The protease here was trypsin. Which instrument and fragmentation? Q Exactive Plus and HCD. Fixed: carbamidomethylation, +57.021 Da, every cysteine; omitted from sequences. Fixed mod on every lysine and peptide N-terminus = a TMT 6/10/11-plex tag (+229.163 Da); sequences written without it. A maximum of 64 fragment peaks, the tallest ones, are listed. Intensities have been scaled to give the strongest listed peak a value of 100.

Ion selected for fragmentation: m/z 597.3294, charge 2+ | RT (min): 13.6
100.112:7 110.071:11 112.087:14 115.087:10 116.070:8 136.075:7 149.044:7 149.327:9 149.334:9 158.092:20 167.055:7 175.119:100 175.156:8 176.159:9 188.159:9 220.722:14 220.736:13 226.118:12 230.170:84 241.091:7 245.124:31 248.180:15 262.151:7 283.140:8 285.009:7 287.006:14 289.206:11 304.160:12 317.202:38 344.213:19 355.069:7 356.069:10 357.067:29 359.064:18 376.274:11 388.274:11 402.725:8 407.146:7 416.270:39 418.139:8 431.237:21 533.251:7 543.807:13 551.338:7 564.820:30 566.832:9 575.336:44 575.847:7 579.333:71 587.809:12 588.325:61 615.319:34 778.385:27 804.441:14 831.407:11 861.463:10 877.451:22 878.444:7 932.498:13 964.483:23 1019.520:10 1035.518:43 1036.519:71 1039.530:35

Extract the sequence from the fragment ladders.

The precursor at m/z 597.3294, charge 2+, has a neutral mass of 1192.644 Da.

y series, reading in from the C-terminus, initial value water plus a proton (19.018):
y1 175.119: +156.101 = R
y2 262.151: +87.032 = S
y(n) 615.319: +353.168 = an unresolved gap
y(n) 778.385: +163.066 = Y
y(n) 877.451: +99.066 = V
Intact peptide (MH+) less the final y ion: 316.20 = S with the terminal +229.16

Reading from the N-terminal end, the b series starts at a proton (1.007):
b1 317.202: +316.195 = S with the terminal +229.16
b2 416.270: +99.068 = V
b3 579.333: +163.063 = Y
b5 804.441: +225.108 = maybe P + Q; order not shown
b6 861.463: +57.022 = G
b7 932.498: +71.035 = A
From the last b ion up to MH+ less water: 243.14 = maybe R + S; order not shown

That gives SVY<225.108>GASR; these steps do not settle the rest.

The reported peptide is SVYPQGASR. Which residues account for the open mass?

The gap of 225.108 is PQ, calculated 225.111.
Calculated mass 1192.640 Da; observed 1192.644 Da.

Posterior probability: 99%
Explained peaks:
| m/z | ion |
|---|---|
| 175.119 | y1+ |
| 230.170 | intact tag |
| 579.333 | b3+ |
| 588.325 | precursor-H2O++ |
| 416.270 | b2+ |
| 317.202 | b1+ |
| 615.319 | y6+ |
| 245.124 | y2-NH3+ |
| 778.385 | y7+ |
| 877.451 | y8+ |
| 158.092 | y1-NH3+ |
| 112.087 | Imm-R-NH3 |
| 804.441 | b5+ |
| 932.498 | b7+ |
| 226.118 | PQ internal |
| 388.274 | a2+ |
| 289.206 | a1+ |
| 861.463 | b6+ |
| 283.140 | PQG internal |
| 551.338 | a3+ |
| 136.075 | Imm-Y |
| 262.151 | y2+ |